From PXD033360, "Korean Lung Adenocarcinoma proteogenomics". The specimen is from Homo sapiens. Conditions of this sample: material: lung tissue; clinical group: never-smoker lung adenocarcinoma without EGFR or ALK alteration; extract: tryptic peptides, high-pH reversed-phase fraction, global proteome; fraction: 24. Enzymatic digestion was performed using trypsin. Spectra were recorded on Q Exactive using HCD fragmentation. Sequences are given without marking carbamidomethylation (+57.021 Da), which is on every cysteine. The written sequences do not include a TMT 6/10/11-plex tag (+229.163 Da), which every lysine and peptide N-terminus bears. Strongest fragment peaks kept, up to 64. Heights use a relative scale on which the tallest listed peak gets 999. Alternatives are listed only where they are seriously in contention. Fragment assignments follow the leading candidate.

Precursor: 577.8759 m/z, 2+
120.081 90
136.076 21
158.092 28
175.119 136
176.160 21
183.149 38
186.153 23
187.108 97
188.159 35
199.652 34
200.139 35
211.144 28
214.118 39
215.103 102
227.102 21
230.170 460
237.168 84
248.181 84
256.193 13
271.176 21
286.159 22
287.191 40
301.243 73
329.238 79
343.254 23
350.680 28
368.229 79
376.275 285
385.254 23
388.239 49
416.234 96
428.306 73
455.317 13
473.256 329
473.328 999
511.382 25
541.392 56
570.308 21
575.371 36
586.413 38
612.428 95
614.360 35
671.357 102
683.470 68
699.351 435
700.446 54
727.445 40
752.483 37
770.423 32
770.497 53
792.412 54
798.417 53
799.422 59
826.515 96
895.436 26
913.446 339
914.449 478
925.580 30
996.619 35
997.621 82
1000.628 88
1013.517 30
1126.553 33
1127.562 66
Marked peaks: 175.119 [y1]; 385.254 [y3]; 614.360 [y6]; 727.445 [y7]; 826.515 [y8]; 329.238 [b1]; 428.306 [b2]; 541.392 [b3]; 612.428 [b4]; 683.470 [b5]; 770.497 [b6]; 158.092 [y1-NH3]; 271.176 [y2-NH3]; 368.229 [y3-NH3]; 752.483 [b6-H2O]; 301.243 [a1]; 230.170 [tag ion]
Leading candidate: VVLAASPLR [high]
Elemental formula: C50[13C]4H96N13[15N]O13 | Explained intensity: 23% | Bonds covered: 7 of 8 | Source protein: Protein mono-ADP-ribosyltransferase PARP12 (PARP12, Q9H0J9) | Residues: 65-73 | Measured neutral mass: 1153.737 Da | Residues whose order the peaks leave open: P7-L8